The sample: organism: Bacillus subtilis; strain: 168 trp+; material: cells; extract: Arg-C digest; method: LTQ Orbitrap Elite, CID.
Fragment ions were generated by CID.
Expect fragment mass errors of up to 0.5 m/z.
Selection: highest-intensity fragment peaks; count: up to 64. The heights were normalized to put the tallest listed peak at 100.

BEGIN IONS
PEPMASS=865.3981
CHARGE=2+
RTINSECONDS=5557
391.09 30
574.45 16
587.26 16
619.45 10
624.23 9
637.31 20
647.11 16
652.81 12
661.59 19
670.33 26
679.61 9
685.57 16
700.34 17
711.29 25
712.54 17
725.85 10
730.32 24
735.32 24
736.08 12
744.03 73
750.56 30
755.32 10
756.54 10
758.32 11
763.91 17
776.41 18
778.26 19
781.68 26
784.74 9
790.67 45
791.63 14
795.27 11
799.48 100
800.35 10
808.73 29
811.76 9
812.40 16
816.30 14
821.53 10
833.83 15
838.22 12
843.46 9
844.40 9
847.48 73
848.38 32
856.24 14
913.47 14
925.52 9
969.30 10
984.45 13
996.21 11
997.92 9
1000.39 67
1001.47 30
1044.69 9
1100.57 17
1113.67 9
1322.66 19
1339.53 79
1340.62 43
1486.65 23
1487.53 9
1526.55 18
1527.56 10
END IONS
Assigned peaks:
391.09,b3
624.23,y5
670.33,y12 2+
711.29,y6
730.32,b6
744.03,y13 2+
763.91,b13 2+
795.27,y7-NH3
799.48,b14 2+ or y14-H2O 2+
812.40,y7
856.24,precursor-H2O 2+
913.47,y8
1000.39,y9
1001.47,y9 isotope
1339.53,y12
1340.62,y12 isotope
1486.65,y13
1487.53,y13 isotope
1526.55,b13
1527.56,b13 isotope
Peptide call: NEFPEISTTSKYEAN (confidence 0.99)
Mods: none | Chemical formula: C75H112N18O29 | Precursor error: -1.5 ppm | Share of listed intensity explained: 47% | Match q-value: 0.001 | Cleavage: one end was not made by the enzyme